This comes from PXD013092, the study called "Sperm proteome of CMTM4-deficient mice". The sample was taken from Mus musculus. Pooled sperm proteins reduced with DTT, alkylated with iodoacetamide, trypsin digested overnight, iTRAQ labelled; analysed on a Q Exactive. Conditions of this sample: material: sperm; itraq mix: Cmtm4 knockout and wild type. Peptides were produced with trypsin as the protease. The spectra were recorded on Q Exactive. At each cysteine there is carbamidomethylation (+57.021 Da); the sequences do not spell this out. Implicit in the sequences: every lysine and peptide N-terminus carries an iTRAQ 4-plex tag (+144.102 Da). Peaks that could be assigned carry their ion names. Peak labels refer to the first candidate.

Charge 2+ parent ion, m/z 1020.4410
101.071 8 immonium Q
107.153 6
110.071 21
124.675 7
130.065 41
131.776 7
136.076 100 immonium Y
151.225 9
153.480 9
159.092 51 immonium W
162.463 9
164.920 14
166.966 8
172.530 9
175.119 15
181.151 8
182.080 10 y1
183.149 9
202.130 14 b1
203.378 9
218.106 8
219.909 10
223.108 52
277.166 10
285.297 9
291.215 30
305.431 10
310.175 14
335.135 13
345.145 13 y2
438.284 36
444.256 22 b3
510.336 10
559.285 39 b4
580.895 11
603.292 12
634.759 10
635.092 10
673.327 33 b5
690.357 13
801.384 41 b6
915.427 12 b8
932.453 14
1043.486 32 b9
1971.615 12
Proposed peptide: GLEDNQGGQYESWSYY [very high]
Elemental formula: C88[13C]3H122N21[15N]O32; Precursor mass error: +0.4 ppm; Intensity explained: 45%; Bonds covered: 9 of 15; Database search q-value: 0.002; Protein's organism: Mus musculus; Peptide ends: one end was not made by the enzyme; Order not shown by the fragments: L2-E3, Y10-S14